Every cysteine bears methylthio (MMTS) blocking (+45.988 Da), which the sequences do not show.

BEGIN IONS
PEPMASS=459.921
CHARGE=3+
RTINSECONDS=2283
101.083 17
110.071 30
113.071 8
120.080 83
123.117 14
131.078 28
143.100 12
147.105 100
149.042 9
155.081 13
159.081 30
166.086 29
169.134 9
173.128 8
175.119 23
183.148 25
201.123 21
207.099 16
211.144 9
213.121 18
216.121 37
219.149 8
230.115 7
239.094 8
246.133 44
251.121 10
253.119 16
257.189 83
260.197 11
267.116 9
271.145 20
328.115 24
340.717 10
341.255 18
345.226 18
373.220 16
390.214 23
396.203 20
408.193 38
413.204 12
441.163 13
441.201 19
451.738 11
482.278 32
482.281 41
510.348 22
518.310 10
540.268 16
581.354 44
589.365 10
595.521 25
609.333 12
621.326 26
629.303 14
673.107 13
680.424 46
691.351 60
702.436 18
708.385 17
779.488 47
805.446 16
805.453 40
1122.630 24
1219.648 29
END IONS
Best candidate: ASPDDIVVVHGLR
Confidence: 0.99
Next best: nothing close
Mods: none
Calculated monoisotopic mass: 1376.7412 Da
Bonds covered: 7 of 12
Residues whose order the peaks leave open: A1-P3, D4-I6, G11-L12
Marked peaks: 175.119 y1 +R; 345.226 y3 +GL; 482.281 y4 +H; 581.354 y5 +V; 680.424 y6 +V; 340.717 y6²⁺; 779.488 y7 +V; 1122.630 y10 +DDI; 110.071 H immonium

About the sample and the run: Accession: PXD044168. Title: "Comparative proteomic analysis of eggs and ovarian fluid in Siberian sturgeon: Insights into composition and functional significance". This one is from Acipenser baerii. For digestion, trypsin was used. Analysis was carried out on Orbitrap Exploris 480.